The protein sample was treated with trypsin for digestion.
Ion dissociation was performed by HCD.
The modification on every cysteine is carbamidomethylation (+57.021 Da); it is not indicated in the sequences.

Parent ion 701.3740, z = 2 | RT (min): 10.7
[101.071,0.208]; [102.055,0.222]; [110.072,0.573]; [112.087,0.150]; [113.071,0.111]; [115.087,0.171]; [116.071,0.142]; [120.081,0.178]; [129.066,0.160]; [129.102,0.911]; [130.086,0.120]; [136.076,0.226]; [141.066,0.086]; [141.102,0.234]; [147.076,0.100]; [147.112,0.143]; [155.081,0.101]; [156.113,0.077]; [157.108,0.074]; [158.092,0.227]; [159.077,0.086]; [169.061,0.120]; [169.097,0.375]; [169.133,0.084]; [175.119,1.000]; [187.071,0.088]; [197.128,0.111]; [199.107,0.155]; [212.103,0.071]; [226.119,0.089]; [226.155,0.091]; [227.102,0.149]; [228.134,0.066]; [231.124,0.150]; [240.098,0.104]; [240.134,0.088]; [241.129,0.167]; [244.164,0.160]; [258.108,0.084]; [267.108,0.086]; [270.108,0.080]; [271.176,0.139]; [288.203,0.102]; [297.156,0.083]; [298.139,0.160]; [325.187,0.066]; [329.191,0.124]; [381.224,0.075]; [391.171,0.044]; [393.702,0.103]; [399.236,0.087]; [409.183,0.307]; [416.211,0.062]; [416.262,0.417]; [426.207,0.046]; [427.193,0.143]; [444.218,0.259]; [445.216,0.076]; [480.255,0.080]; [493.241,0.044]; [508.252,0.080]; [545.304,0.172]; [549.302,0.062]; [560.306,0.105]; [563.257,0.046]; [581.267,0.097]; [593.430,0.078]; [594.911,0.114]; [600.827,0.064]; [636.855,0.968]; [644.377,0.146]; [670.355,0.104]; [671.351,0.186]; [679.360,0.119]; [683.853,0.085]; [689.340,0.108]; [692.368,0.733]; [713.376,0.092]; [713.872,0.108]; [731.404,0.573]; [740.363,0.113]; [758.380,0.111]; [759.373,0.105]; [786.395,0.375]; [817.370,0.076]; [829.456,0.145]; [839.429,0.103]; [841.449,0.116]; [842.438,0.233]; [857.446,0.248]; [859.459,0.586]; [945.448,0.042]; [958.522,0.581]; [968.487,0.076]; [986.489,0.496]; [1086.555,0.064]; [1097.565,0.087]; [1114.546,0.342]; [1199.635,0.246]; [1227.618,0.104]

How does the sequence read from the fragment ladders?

Converting the precursor at m/z 701.3740 (2+) to neutral mass gives 1400.733 Da.

Starting from water plus a proton (19.018), the y series reads from the C-terminus:
y1 175.119: +156.101 = R
y2 288.203: +113.084 = L/I
y3 416.262: +128.059 = Q
y4 545.304: +129.042 = E
y5 644.377: +99.073 = V
y6 731.404: +87.027 = S
y7 859.459: +128.055 = Q
y8 958.522: +99.063 = V
Mass difference, last y ion to MH+: 443.22 = an unassigned stretch

b ladder, starting at 1.007 for a proton, read from the N-terminus:
b ion 187.071: +186.064 = possibly W, or A + D, or E + G (order not shown)
b ion 444.218: +257.147 = possibly E + K, or R + T (order not shown)
b ion 671.351: +227.133 = possibly A + R, or L/I + N, or Q + V (order not shown)
b ion 758.380: +87.029 = S
b ion 857.446: +99.066 = V
b ion 986.489: +129.043 = E
b ion 1114.546: +128.057 = Q
From the final b ion to the whole peptide (MH+ minus water): 269.18 = possibly L/I + R (order not shown)

Combined: [186.064 Da][257.147 Da]VQSVEQLR. These steps give only the mass of each gap. Each L may be isoleucine.

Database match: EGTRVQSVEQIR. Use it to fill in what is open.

EG weighs 186.064, for the gap of 186.064.
TR weighs 257.149, for the gap of 257.147.
Total: 1400.737 Da calculated, 1400.733 Da from the precursor.

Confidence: 0.99
Peak assignments: 101.07 imm. Q; 102.06 a_1+; 112.09 imm. R-NH3; 157.11 y_1-H2O+; 158.09 y_1-NH3+; 159.08 a_2+; 169.06 b_2-H2O+; 175.12 y_1+; 187.07 b_2+; 228.13 int(VQ); 240.10 int(EQ-H2O); 258.11 int(EQ); 270.11 b_3-H2O+; 271.18 y_2-NH3+; 288.20 y_2+; 399.24 y_3-NH3+; 416.26 y_3+; 426.21 b_4-H2O+; 427.19 b_4-NH3+; 444.22 b_4+; 545.30 y_4+; 549.30 y_9-NH3++; 636.86 y_11++; 644.38 y_5+; 671.35 b_6+; 692.37 p-H2O++; 731.40 y_6+; 740.36 b_7-H2O+; 758.38 b_7+; 829.46 a_8+; 839.43 b_8-H2O+; 841.45 y_7-H2O+; 842.44 y_7-NH3+; 857.45 b_8+; 859.46 y_7+; 958.52 y_8+; 968.49 b_9-H2O+; 986.49 b_9+; 1086.56 a_10+; 1114.55 b_10+